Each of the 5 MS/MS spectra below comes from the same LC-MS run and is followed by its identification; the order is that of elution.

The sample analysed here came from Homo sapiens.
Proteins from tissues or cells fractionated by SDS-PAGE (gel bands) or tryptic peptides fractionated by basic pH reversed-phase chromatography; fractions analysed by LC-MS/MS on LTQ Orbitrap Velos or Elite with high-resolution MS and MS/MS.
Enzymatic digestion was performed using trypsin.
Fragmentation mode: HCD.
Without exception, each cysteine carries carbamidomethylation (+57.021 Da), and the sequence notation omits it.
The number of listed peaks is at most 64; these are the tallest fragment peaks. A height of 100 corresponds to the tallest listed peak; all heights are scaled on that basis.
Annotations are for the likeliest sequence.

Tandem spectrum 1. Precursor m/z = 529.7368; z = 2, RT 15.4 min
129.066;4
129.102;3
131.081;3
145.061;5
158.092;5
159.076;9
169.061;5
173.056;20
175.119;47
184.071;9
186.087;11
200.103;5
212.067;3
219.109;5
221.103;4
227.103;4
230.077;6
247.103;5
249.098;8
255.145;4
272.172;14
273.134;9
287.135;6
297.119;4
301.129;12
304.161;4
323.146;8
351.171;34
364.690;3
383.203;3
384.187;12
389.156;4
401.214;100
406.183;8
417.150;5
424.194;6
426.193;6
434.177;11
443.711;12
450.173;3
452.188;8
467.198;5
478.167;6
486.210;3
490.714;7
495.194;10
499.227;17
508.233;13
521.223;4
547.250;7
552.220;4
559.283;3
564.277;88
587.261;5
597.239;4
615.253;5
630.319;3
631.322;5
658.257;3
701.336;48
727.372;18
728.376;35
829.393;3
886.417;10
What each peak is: y1 +R (175.119); y2 +E (304.161); y3 +P (401.214); y4 +Y (564.277); y5 +H (701.336); y5(2+) (351.171); y6 +Q (829.393); y7 +G (886.417); y7(2+) (443.711); b1 +[+43.0058]-E (173.056); b2 +G (230.077); b4 +QH (495.194); b5 +Y (658.257); y1-17 (158.092); y2-17 (287.135); y3-18 (383.203); y3-17 (384.187); y4-17 (547.250); b2-18 (212.067); b4-17 (478.167); a1 (145.061); a4 (467.198); parent-17(2+) (521.223); internal GQ (186.087); internal PE (227.103); internal HY-28 (273.134); internal HY (301.129); internal GQH (323.146); internal GQHY (486.210)
Ranking:
- [+43.0058]-EGQHYPER	99%
PTMs: carbamylation on the N-terminus
Theoretical neutral mass: 1057.4577 Da
Error: +1.3 ppm
Bond coverage: 7 of 7
Protein's organism: Homo sapiens

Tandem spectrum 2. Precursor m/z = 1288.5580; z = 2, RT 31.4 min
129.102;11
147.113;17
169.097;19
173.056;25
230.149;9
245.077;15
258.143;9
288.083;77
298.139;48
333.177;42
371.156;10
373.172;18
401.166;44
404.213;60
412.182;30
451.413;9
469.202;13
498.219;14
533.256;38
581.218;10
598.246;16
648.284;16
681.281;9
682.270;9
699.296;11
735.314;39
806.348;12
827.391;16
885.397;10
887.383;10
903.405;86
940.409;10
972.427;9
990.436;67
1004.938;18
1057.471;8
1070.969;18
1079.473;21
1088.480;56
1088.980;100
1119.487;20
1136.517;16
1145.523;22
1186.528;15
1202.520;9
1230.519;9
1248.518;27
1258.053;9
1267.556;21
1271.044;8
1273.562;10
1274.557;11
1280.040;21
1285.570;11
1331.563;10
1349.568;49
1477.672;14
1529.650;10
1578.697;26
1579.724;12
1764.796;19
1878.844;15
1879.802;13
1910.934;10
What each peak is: y1 +K (147.113); y3 +GE (333.177); y4 +A (404.213); y5 +E (533.256); y6 +D (648.284); y7 +S (735.314); y8 +A (806.348); y9 +P (903.405); y10 +S (990.436); y11 +E (1119.487); y12 +E (1248.518); y13 +T (1349.568); y14 +K (1477.672); y21(2+) (1088.480); b1 +[+43.0058]-E (173.056); b2 +D (288.083); b3 +L (401.166); b4 +P (498.219); y1-18 (129.102); y2-18 (258.143); y9-18 (885.397); y10-18 (972.427); y12-18 (1230.519); y13-18 (1331.563); y21-18(2+) (1079.473); y22-17(2+) (1136.517); a3 (373.172); parent-17(2+) (1280.040); internal PA (169.097); internal TK (230.149); internal DE (245.077); internal PAE (298.139); internal PASD (371.156); internal PAEN (412.182); internal PAENG (469.202); internal PAENGE (598.246); y21(2+) M+1 (1088.980)
Ranking:
- [+43.0058]-EDLPAENGETKTEESPASDEAGEK	99%
PTMs: carbamylation on the N-terminus
Theoretical neutral mass: 2575.1045 Da
Error: -1.2 ppm
Bond coverage: 17 of 23
Protein's organism: Homo sapiens

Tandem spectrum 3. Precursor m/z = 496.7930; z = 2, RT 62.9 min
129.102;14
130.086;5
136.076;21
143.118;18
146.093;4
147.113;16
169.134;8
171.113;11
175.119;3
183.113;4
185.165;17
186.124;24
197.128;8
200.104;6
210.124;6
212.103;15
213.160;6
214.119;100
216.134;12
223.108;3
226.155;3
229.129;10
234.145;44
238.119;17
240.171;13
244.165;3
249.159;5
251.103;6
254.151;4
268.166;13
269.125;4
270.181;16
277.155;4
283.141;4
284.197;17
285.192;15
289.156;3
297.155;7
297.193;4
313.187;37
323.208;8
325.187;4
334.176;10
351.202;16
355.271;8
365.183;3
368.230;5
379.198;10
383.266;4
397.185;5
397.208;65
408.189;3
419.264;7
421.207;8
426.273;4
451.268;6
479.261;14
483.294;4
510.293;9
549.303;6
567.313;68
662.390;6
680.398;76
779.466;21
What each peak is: y1 +K (147.113); y2 +S (234.145); y3 +Y (397.208); y4 +I (510.293); y5 +G (567.313); y6 +L (680.398); y7 +V (779.466); b2 +[+43.0058]-GL (214.119); b3 +V (313.187); b4 +L (426.273); b5 +G (483.294); y1-18 (129.102); y1-17 (130.086); y2-18 (216.134); y3-18 (379.198); y5-18 (549.303); y6-18 (662.390); a2 (186.124); a3 (285.192); internal LG-28 (143.118); internal LG (171.113); internal LV-28 (185.165); internal LV (213.160); internal YS-28 (223.108); internal IY-28 (249.159); internal YS (251.103); internal VLG (270.181); internal IY (277.155); internal LGI (284.197); internal GIY (334.176); internal LVLG (383.266); internal GIYS (421.207); Imm-Y (136.076)
Ranking:
- [+43.0058]-GLVLGIYSK	99%
PTMs: carbamylation on the N-terminus
Theoretical neutral mass: 991.5702 Da
Error: +1.2 ppm
Bond coverage: 7 of 8
Protein's organism: Homo sapiens

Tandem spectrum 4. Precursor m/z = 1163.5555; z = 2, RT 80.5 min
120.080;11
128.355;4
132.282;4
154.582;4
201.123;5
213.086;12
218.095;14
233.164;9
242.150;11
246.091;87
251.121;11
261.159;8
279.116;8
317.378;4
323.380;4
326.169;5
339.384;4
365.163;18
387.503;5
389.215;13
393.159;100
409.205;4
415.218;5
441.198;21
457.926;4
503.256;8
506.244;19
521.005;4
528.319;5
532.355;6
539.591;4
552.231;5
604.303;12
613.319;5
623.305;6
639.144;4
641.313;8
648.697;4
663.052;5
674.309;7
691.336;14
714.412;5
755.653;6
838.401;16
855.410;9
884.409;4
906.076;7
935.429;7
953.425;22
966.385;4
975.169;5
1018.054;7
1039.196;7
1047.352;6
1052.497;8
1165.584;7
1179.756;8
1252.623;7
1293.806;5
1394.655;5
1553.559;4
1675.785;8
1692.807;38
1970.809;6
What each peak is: y3 +NQK (389.215); y4 +N (503.256); y5 +T (604.303); y6 +S (691.336); y7 +F (838.401); y8 +D (953.425); y9 +V (1052.497); y10 +L (1165.584); y11 +S (1252.623); y15 (1692.807); b2 +[+43.0058]-AM (246.091); b3 +F (393.159); b4 +L (506.244); y6-17 (674.309); y8-18 (935.429); y15-17 (1675.785); a2 (218.095); a3 (365.163); internal SL (201.123); internal PD (213.086); internal FL-28 (233.164); internal LQ (242.150); internal MF-28 (251.121); internal FL (261.159); internal MF (279.116); internal PDL (326.169); internal DSLV (415.218); internal PDLD (441.198); internal PDLDSL (641.313); Imm-F (120.080)
Ranking:
- [+43.0058]-AMFLQPDLDSLVDFSTNNQK	99%
PTMs: carbamylation on the N-terminus
Theoretical neutral mass: 2325.0947 Da
Error: +0.7 ppm
Bond coverage: 13 of 19
Protein's organism: Homo sapiens

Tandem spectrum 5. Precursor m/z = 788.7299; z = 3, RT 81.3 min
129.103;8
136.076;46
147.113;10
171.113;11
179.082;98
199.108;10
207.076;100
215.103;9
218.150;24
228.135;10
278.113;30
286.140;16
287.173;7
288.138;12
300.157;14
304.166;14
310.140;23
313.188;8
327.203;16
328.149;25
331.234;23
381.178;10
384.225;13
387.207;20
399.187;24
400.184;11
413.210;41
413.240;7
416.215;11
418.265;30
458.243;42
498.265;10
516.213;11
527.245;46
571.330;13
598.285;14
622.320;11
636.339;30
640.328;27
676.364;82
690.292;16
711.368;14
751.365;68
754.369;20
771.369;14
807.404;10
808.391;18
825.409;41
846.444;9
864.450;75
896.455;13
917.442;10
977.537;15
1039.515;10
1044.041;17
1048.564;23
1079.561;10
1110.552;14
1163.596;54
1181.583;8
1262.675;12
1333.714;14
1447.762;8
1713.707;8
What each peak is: y1 +K (147.113); y2 +A (218.150); y3 +L (331.234); y4 +S (418.265); y6 +SM (636.339); y7 +D (751.365); y8 +I (864.450); y9 +L (977.537); y10 +A (1048.564); y11 +D (1163.596); y12 +V (1262.675); y13 +A (1333.714); y14 +N (1447.762); y20(2+) (1044.041); y21(2+) +A (1079.561); b1 +[+43.0058]-Y (207.076); b2 +A (278.113); b8 (917.442); y1-18 (129.103); y8-18 (846.444); a1 (179.082); internal AV (171.113); internal PT (199.108); internal VD (215.103); internal LN (228.135); internal AVD (286.140); internal DAL (300.157); internal PTE-18 (310.140); internal AQL (313.188); internal PTE (328.149); internal APTE (399.187); internal NAVD (400.184); internal DALI (413.240); internal PTEAQ (527.245); internal PTEAQL (640.328); Imm-Y (136.076)
Ranking:
- [+43.0058]-YAPTEAQLNAVDALIDSMSLAK	99%
PTMs: carbamylation on the N-terminus
Theoretical neutral mass: 2363.1679 Da
Error: -0.0 ppm
Bond coverage: 15 of 21
Protein's organism: Homo sapiens